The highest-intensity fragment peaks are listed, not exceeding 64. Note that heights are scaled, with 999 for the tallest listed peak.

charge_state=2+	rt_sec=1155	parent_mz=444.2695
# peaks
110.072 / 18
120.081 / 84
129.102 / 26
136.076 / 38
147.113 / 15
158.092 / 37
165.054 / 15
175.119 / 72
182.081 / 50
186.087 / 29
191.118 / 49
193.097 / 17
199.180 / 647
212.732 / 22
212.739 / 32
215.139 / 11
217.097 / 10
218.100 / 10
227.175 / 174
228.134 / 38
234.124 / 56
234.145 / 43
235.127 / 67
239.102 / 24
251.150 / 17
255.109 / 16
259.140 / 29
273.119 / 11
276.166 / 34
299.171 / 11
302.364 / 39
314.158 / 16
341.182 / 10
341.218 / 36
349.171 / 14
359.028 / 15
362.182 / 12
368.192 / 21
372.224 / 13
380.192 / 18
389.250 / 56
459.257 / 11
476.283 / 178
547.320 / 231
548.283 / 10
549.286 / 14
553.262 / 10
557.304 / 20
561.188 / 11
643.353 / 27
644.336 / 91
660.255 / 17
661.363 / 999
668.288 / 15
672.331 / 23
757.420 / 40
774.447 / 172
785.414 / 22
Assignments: 158.09 (y1-NH3); 175.12 (y1); 186.09 (internal-NA); 199.18 (a2); 215.14 (internal-LT); 227.18 (b2); 228.13 (internal-LN); 255.11 (internal-NAS-H2O); 259.14 (y2-NH3); 273.12 (internal-NAS); 276.17 (y2); 299.17 (internal-LNA); 341.22 (b3); 372.22 (y3-NH3); 389.25 (y3); 459.26 (y4-NH3); 476.28 (y4); 547.32 (y5); 643.35 (y6-H2O); 644.34 (y6-NH3); 661.36 (y6); 757.42 (y7-NH3); 774.45 (y7)
Proposed sequence: LLNASLTR (prob. 99%)
Molecular formula: C38H70N12O12 | Backbone bonds with an ion: 7 of 7 | Specificity: one end was not made by the enzyme

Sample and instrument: The origin of the sample is Legionella pneumophila. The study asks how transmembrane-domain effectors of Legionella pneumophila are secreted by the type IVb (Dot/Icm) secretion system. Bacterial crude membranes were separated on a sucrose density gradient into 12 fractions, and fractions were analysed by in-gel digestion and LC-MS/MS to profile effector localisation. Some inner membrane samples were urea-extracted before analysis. Proteins were proteolysed with trypsin. Measured on Q Exactive (HCD).